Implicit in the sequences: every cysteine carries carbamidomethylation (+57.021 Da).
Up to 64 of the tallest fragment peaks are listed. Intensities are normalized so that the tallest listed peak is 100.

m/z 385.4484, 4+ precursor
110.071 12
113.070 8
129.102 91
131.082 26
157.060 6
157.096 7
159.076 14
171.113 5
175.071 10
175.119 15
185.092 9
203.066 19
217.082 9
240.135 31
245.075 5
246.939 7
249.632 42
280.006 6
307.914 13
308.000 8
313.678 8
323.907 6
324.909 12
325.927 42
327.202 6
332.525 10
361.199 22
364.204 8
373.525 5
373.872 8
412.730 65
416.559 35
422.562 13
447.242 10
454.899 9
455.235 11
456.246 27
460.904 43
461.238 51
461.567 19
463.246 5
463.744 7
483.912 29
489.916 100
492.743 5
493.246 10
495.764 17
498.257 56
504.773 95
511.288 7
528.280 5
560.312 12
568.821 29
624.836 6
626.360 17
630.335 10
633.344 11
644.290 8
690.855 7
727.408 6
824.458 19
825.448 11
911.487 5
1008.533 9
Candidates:
#1 ASDEKPSPTKHWR | 99%
Elemental formula: C67H103N21O21
Mass error: +0.5 ppm
Bond coverage: 12 of 12
Observed mass: 1537.764 Da
Explained peaks: immonium H 110.071, a(2) 131.082, int(PS-CO) 157.096, b(2) 159.076, int(SD-CO) 175.071, y(1) 175.119, int(PS) 185.092, int(SD) 203.066, int(DE-CO) 217.082, int(DE) 245.075, y(3)++ 249.632, y(4)++ 313.678, int(PTK) 327.202, y(2) 361.199, y(5)++ 364.204, y(6)++ 412.730, y(10)+++ 422.562, y(7)-H2O++ 447.242, y(7)++ 456.246, y(11)+++ 460.904, y(11)+++ M+1 461.238, y(12)+++ 489.916, y(8)-H2O++ 495.764, y(3) 498.257, y(8)++ 504.773, int(PSPTK) 511.288, y(9)-NH3++ 560.312, y(9)++ 568.821, y(10)-NH3++ 624.836, y(4) 626.360, y(10)++ 633.344, y(11)++ 690.855, y(5) 727.408, y(6) 824.458, y(7) 911.487, y(8) 1008.533

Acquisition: Spectra were acquired by HCD fragmentation. The peptides are synthetic standards.